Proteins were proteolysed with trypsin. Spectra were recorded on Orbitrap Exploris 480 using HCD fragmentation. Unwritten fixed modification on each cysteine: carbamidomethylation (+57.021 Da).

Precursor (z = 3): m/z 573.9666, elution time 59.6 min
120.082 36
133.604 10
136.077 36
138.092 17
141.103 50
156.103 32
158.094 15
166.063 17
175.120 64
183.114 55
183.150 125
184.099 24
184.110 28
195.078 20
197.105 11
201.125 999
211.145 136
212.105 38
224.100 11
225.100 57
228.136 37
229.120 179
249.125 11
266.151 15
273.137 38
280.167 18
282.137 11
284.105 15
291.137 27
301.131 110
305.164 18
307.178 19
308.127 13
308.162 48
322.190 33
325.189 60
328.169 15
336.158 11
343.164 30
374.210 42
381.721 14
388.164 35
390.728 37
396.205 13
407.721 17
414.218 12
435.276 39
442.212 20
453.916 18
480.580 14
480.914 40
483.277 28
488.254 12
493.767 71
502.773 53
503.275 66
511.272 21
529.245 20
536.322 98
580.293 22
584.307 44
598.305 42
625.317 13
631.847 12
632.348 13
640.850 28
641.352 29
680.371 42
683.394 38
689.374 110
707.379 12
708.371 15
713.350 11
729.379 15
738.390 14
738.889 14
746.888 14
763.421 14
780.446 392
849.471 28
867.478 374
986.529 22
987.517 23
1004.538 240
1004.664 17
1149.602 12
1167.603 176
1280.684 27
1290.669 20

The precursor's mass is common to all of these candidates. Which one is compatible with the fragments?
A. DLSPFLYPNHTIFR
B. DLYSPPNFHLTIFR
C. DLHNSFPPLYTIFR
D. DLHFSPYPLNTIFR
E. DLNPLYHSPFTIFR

Option E, DLNPLYHSPFTIFR. The b and y ion matches total 5 for A, 5 for B, 5 for C, 5 for D and 17 for E.

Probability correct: 0.99
Assigned peaks: a2 201.125 | y6 780.446 | y7 867.478 | y8 1004.538 | b2 229.120 | y9 1167.603 | PL internal 211.145 | PL-CO internal 183.150 | y11^2 689.374 | YH internal 301.131 | y4 536.322 | y8-H2O^2 493.767 | y8^2 13C 503.275 | y1 175.120 | LNP internal 325.189 | HS internal 225.100 | y8^2 502.773 | y9^2 584.307 | PLYHS internal 598.305 | y11-H2O^2 680.371 | PLY internal 374.210 | y3 435.276 | YH-CO internal 273.137 | y5 683.394 | NP internal 212.105 | y6^2 390.728 | LN internal 228.136 | F immonium 120.082 | Y immonium 136.077 | YHS internal 388.164 | y2 322.190 | b3 343.164 | y10^2 13C 641.352 | y10^2 640.850 | NP-CO internal 184.110 | y7-H2O 849.471 | y10 1280.684 | y8-NH3 987.517 | y8-H2O 986.529 | PLYH internal 511.272 | y2-NH3 305.164 | y1-NH3 158.094 | y6-NH3 763.421 | y6-H2O^2 381.721 | y10-H2O^2 13C 632.348 | NPLY internal 488.254 | y9-H2O 1149.602 | y10-H2O^2 631.847 | LYH internal 414.218 | HS-CO internal 197.105 | FT internal 249.125